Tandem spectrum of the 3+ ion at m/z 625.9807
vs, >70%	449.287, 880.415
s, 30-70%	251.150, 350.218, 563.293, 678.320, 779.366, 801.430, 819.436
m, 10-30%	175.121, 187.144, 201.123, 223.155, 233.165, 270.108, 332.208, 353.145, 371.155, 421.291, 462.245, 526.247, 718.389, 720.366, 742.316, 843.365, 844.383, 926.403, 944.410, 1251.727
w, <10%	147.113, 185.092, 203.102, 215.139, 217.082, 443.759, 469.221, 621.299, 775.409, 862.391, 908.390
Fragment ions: 175.121 is y1 +R; 469.221 is y3 +FM[Oxidation]; 526.247 is y4 +G; 742.316 is y6 +DT; 843.365 is y7 +T; 944.410 is y8 +T; 251.150 is b2 +HL; 350.218 is b3 +V; 449.287 is b4 +V; 718.389 is b7 +PGD; 819.436 is b8 +T; 462.245 is y4-64; 563.293 is y5-64; 678.320 is y6-64; 779.366 is y7-64; 880.415 is y8-64; 926.403 is y8-18; 332.208 is b3-18; 801.430 is b8-18; 223.155 is a2; 421.291 is a4; 185.092 is int(TT-18); 187.144 is int(TI-28); 203.102 is int(TT); 215.139 is int(TI); 217.082 is int(DT); 270.108 is int(PGD); 371.155 is int(PGDT)
What it could be:
1) HLVVPGDTITTDTGFM[Oxidation]R | very high
Modifications: oxidation on M16
Calculated mass: 1874.9196 Da
Mass error: +0.3 ppm
Share of listed intensity explained: 87%
Bond coverage: 11 of 16
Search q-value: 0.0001
Source protein: Exosome complex component RRP4 (EXOSC2, Q13868)
Location: 25-41
Taxon: Homo sapiens
Measured neutral mass: 1874.920 Da

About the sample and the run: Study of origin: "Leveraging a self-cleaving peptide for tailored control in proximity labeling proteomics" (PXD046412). The sample was sourced from Homo sapiens. Sample details: material: cells; extract: streptavidin pull-down of biotinylated proteins. Proteins were proteolysed with trypsin. Acquisition instrument: Q Exactive HF. The peak lists were processed by MaxQuant, which moves fragments of known charge to their 1+ m/z.